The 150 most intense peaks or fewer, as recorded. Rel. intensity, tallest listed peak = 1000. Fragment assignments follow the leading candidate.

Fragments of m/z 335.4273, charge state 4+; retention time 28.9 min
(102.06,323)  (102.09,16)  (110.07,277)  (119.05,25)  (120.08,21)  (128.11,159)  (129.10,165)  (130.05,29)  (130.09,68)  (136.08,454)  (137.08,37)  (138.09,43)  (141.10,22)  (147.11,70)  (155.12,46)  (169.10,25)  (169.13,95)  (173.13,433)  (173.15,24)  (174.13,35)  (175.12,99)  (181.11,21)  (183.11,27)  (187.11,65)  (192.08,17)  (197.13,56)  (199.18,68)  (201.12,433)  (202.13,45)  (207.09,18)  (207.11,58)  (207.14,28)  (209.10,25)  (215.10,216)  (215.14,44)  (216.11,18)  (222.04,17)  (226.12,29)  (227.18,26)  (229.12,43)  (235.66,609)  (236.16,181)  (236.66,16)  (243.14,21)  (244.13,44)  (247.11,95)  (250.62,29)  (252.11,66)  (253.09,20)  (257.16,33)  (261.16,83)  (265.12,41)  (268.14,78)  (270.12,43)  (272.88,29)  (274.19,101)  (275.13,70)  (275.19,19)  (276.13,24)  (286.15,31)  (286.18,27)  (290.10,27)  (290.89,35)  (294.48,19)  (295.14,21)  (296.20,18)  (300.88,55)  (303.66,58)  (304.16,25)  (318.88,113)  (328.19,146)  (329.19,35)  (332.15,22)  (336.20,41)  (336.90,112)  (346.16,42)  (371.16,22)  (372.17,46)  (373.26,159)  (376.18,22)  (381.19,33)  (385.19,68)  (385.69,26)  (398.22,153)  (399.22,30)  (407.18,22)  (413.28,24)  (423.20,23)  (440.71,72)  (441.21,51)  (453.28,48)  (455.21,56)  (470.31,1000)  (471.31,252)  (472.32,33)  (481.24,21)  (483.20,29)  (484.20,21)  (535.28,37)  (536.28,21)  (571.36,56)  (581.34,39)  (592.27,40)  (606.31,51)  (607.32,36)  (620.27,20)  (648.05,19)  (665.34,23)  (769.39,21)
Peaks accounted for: 102.06 [E immonium], 110.07 [H immonium], 129.10 [y1-H2O], 130.09 [y1-NH3], 136.08 [Y immonium], 137.08 [Y immonium isotope], 147.11 [y1], 187.11 [a2], 215.10 [b2], 216.11 [b2 isotope], 244.13 [y2-NH3], 261.16 [y2], 268.14 [y4^2+], 295.14 [y5-NH3^2+], 303.66 [y5^2+], 304.16 [y5^2+ isotope], 328.19 [b3], 329.19 [b3 isotope], 346.16 [int. AHH], 372.17 [int. YAH], 381.19 [y3-NH3], 385.19 [y6^2+], 398.22 [y3], 399.22 [y3 isotope], 440.71 [y7-H2O^2+], 441.21 [y7-H2O^2+ isotope], 535.28 [y4], 536.28 [y4 isotope], 606.31 [y5], 607.32 [y5 isotope], 769.39 [y6]
Putative peptide: VDLLEYAHHNK (99%)
Elemental formula: C60H91N17O18; Error: +5.4 ppm; Intensity explained: 33%; Cleavages seen: 8 of 10; Protein match: tRNA threonylcarbamoyladenosine dehydratase 1 (TCD1, P38756); Species: Saccharomyces cerevisiae; Neutral mass: 1337.680 Da

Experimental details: The sample derives from Saccharomyces cerevisiae. Recorded for this sample: material: mitochondria; genotype: fmp40 deletion; method: Orbitrap Exploris 480, DDA positive mode. The protease used was trypsin. Which fragmentation method? HCD.